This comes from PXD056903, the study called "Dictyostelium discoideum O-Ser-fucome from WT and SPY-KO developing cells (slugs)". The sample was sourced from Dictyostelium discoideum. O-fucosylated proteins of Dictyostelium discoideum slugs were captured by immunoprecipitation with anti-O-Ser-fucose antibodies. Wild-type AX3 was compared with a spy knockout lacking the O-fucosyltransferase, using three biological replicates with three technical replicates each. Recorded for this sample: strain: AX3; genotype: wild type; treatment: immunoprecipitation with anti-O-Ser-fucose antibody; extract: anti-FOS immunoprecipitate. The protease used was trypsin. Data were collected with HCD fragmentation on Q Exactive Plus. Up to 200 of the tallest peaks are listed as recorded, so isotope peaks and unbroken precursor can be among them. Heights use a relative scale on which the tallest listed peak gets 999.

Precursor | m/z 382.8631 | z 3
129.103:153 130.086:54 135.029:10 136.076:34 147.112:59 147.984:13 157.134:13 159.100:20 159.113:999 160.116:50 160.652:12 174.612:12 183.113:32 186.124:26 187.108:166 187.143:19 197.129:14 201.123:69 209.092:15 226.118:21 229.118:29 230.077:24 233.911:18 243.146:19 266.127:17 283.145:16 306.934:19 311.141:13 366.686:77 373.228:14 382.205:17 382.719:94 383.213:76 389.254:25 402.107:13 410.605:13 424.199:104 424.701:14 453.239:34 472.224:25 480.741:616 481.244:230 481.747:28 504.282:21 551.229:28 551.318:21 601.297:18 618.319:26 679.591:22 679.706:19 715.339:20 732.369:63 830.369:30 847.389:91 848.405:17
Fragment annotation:
147.112 → y1
389.254 → y3
504.282 → y4
618.319 → y5
732.369 → y6
366.686 → y6^2+
847.389 → y7
424.199 → y7^2+
480.741 → y8^2+
187.108 → b2
129.103 → y1-H2O
130.086 → y1-NH3
601.297 → y5-NH3
715.339 → y6-NH3
830.369 → y7-NH3
472.224 → y8-NH3^2+
159.113 → a2
201.123 → int. LD-CO
229.118 → int. LD
230.077 → int. DN
243.146 → int. NK
160.116 → a2 iso1
424.701 → y7^2+ iso1
481.244 → y8^2+ iso1
481.747 → y8^2+ iso2
Peptide call: SVLDNNDNKK, probability 99%
Modifications: none
Elemental formula: C46H79N15O19
Intensity explained: 81%
Bond coverage: 7 of 9
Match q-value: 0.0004
Source protein: B box-type domain-containing protein (DDB_G0283255, Q54RD1)
Position in protein: 328-337
Protein's organism: Dictyostelium discoideum
Observed mass: 1145.567 Da
Order not fixed by the main ion series: S1-V2, N8-K9